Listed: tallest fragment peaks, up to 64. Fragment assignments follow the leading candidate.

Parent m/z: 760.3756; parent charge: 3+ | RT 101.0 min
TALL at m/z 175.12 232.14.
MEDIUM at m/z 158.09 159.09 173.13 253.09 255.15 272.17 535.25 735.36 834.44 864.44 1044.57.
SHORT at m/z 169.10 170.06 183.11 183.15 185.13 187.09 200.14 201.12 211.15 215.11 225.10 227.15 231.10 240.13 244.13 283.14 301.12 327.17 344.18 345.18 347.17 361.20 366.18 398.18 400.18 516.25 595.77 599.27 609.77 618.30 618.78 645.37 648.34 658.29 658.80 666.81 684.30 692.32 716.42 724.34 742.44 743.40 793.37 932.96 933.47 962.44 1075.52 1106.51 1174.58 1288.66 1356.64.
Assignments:
* 175.12 = y_1 +R
* 232.14 = y_2 +G
* 347.17 = y_3 +D
* 535.25 = y_5 +ST
* 648.34 = y_6 +I
* 735.36 = y_7 +S
* 834.44 = y_8 +V
* 1044.57 = y_10 +PL
* 1288.66 = y_12 +DE
* 864.44 = y_16²⁺
* 932.96 = y_17²⁺ +H
* 1106.51 = b_9
* 666.81 = b_11²⁺ +EP
* 158.09 = y_1-NH3
* 215.11 = y_2-NH3
* 609.77 = b_10-NH3²⁺
* 658.29 = b_11-NH3²⁺
* 272.17 = a_2
* 173.13 = internal SI-CO
* 183.11 = internal SI-H2O
* 183.15 = internal PL-CO
* 201.12 = internal SI
* 211.15 = internal PL
* 225.10 = internal DH-CO
* 253.09 = internal DH
* 159.09 = imm(W)
* 933.47 = y_17²⁺+i
Peptide call: WLDHGPERDEPLVSISTDGR
Reliability: 0.99
Other possibilities: -
Modifications: none | Molecular formula: C98H151N29O34 | Precursor mass error: +3.1 ppm | Share of listed intensity explained: 63% | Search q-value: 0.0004 | Source protein: Dynein axonemal intermediate chain 4 (BOP5, Q5XPS1) | Protein positions: 789-808 | Order not shown by the fragments: W1-D3, G5-R8, S16-T17

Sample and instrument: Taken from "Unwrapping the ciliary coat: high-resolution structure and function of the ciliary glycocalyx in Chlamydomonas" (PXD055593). The sample derives from Chlamydomonas reinhardtii. Digestion protease: trypsin. Spectra were acquired by HCD fragmentation; the instrument was Q Exactive HF.